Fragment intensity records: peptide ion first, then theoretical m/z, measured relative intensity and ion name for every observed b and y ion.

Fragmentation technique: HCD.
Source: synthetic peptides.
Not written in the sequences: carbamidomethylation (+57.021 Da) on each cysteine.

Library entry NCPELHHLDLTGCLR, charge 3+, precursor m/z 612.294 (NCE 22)
[
    275.08 <24.0> = b2
    444.69 <1.0> = b7++
    501.23 <1.0> = b8++
    505.26 <1.0> = y4
    542.78 <2.0> = y9++
    558.75 <2.0> = b9++
    606.30 <5.0> = y5
    611.31 <2.0> = y10++
    615.29 <1.0> = b10++
    667.85 <3.0> = y11++
    719.39 <2.0> = y6
    732.37 <1.0> = y12++
    780.90 <100.0> = y13++
    834.41 <3.0> = y7
    947.50 <1.0> = y8
]

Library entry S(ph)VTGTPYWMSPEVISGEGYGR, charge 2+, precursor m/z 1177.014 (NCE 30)
[
    175.12 <6.0> = y1
    232.14 <10.0> = y2
    368.12 <4.0> = b3
    395.20 <4.0> = y3
    452.23 <25.0> = y4
    526.19 <8.0> = b5
    638.29 <15.0> = y6
    725.32 <43.0> = y7
    784.36 <5.0> = y14++
    838.41 <31.0> = y8
    914.42 <39.0> = y16++
    937.47 <13.0> = y9
    964.95 <8.0> = y17++
    1066.52 <9.0> = y10
    1163.57 <91.0> = y11
    1250.60 <100.0> = y12
    1381.64 <62.0> = y13
    1567.72 <32.0> = y14
    1827.84 <16.0> = y16
]

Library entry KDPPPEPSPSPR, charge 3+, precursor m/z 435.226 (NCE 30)
[
    175.12 <17.0> = y1
    219.62 <4.0> = b4++
    228.63 <16.0> = y4++
    244.13 <8.0> = b2
    268.15 <10.0> = b5++
    272.17 <7.0> = y2
    320.67 <23.0> = y6++
    332.67 <3.0> = b6++
    341.18 <40.0> = b3
    359.20 <7.0> = y3
    424.71 <2.0> = b8++
    438.23 <80.0> = b4
    456.26 <100.0> = y4
    473.24 <9.0> = b9++
    482.25 <4.0> = y9++
    535.29 <4.0> = b5
    543.29 <30.0> = y5
    640.34 <92.0> = y6
    664.33 <40.0> = b6
    769.38 <1.0> = y7
    848.41 <3.0> = b8
]

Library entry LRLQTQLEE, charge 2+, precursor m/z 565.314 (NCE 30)
[
    148.06 <46.0> = y1
    270.19 <9.0> = b2
    277.10 <22.0> = y2
    306.70 <4.0> = b5++
    370.72 <26.0> = b6++
    390.19 <9.0> = y3
    427.27 <18.0> = b7++
    511.34 <29.0> = b4
    612.38 <19.0> = b5
    740.44 <100.0> = b6
    853.53 <92.0> = b7
    982.57 <50.0> = b8
]

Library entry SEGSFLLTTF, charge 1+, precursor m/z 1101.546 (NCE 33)
[
    166.09 <17.4> = y1
    217.08 <39.1> = b2
    267.13 <47.8> = y2
    361.14 <43.5> = b4
    368.18 <21.7> = y3
    481.27 <6.5> = y4
    508.20 <69.6> = b5
    621.29 <100.0> = b6
    734.37 <30.4> = b7
    835.42 <15.2> = b8
    936.47 <6.5> = b9
]

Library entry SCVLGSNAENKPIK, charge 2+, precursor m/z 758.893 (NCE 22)
[
    147.11 <13.0> = y1
    248.07 <48.0> = b2
    347.14 <88.0> = b3
    357.25 <39.0> = y3
    460.22 <31.0> = b4
    485.34 <7.0> = y4
    517.24 <10.0> = b5
    529.29 <11.0> = y10++
    585.83 <35.0> = y11++
    599.39 <14.0> = y5
    604.28 <7.0> = b6
    635.36 <38.0> = y12++
    685.84 <3.0> = b13++
    715.38 <13.0> = y13++
    718.32 <3.0> = b7
    728.43 <7.0> = y6
    789.36 <7.0> = b8
    799.47 <14.0> = y7
    913.51 <17.0> = y8
    918.40 <10.0> = b9
    1000.54 <27.0> = y9
    1032.44 <4.0> = b10
    1057.56 <100.0> = y10
    1160.54 <14.0> = b11
    1170.65 <54.0> = y11
    1269.72 <19.0> = y12
    1370.67 <13.0> = b13
]

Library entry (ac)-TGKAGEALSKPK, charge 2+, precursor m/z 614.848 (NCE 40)
[
    147.11 <34.0> = y1
    201.09 <7.0> = b2
    244.17 <100.0> = y2
    329.18 <2.0> = b3
    372.26 <10.0> = y3
    400.22 <21.0> = b4
    457.24 <6.0> = b5
    459.29 <8.0> = y4
    543.32 <4.0> = y11++
    572.38 <4.0> = y5
    586.28 <4.0> = b6
    643.41 <8.0> = y6
    772.46 <6.0> = y7
    829.48 <23.0> = y8
    900.51 <22.0> = y9
    985.53 <2.0> = b10
    1085.63 <2.0> = y11
]